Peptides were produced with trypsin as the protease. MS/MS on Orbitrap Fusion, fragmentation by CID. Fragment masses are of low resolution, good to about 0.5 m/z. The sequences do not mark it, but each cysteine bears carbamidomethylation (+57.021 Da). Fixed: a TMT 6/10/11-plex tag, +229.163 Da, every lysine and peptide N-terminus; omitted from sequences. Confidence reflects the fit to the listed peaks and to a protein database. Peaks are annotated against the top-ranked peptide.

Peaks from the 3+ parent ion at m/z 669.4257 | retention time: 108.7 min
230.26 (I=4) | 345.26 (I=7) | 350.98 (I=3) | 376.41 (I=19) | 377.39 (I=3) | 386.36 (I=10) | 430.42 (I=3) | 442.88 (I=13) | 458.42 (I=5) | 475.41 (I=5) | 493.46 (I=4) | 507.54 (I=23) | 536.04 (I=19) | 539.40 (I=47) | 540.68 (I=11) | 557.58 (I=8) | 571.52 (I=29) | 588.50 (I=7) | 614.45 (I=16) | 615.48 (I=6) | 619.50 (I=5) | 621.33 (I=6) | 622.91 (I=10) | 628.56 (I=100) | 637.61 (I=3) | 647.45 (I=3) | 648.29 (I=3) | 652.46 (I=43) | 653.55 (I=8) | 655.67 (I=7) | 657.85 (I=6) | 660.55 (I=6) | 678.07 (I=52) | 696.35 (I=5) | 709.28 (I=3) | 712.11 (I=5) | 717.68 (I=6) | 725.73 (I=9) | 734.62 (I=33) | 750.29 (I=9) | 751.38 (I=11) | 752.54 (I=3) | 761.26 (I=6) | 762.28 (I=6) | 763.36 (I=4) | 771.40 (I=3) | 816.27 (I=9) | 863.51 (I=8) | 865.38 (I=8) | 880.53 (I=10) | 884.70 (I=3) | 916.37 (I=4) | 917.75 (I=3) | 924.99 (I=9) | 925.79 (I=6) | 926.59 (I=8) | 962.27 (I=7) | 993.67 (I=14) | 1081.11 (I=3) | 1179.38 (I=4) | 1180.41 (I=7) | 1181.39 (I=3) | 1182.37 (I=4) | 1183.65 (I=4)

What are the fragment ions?
376.41 (y1 +K), 539.40 (y2 +Y), 652.46 (y3 +I), 751.38 (y4 +V), 865.38 (y5 +N), 993.67 (y7 +GA), 350.98 (b2²⁺ +KI), 386.36 (b3²⁺ +A), 884.70 (b4 +L), 442.88 (b4²⁺), 507.54 (b5²⁺ +E), 536.04 (b6²⁺ +G), 571.52 (b7²⁺ +A), 628.56 (b8²⁺ +N), 678.07 (b9²⁺ +V), 734.62 (b10²⁺ +I), 816.27 (b11²⁺ +Y), 725.73 (b10-H2O²⁺), 377.39 (y1 13C), 653.55 (y3 13C), 752.54 (y4 13C)

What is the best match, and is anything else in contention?
#1 KIALEGANVIYK	near certain, 99%

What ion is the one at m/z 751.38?
m/z 751.38 = y4; the last 4 residues (VIYK), charge 1+.